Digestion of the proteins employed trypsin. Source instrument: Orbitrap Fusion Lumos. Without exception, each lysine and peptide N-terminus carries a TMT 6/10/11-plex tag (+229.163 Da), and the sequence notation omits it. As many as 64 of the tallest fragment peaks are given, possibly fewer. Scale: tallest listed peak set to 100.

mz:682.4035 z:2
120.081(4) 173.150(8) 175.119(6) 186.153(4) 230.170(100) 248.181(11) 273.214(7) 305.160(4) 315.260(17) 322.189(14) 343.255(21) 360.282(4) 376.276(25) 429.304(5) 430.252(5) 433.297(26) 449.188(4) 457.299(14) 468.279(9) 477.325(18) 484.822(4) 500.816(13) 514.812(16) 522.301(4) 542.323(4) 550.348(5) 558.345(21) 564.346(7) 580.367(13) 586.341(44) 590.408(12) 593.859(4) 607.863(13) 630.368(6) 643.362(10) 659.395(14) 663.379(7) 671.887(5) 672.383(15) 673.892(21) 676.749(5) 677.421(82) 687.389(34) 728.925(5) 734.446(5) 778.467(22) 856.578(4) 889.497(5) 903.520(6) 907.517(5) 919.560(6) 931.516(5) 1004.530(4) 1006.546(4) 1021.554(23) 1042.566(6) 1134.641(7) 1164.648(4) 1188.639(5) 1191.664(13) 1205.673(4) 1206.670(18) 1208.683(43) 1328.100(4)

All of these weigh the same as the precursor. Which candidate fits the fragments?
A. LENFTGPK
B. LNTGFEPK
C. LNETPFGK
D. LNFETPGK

Candidate C. For the b and y ions, the match counts are 5 for A, 6 for B, 12 for C and 7 for D.

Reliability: 0.99
Assignments: Imm-F 120.08; intact tag 230.17; a1 315.26; b1 343.26; y1 376.28; a2 429.30; y2 433.30; b2 457.30; a3 558.35; y3 580.37; b3 586.34; a4 659.40; p-NH3++ 673.89; y4 677.42; b4 687.39; y5 778.47; y6-H2O 889.50; a6 903.52; y6 907.52; b6 931.52; y7-NH3 1004.53; y7 1021.55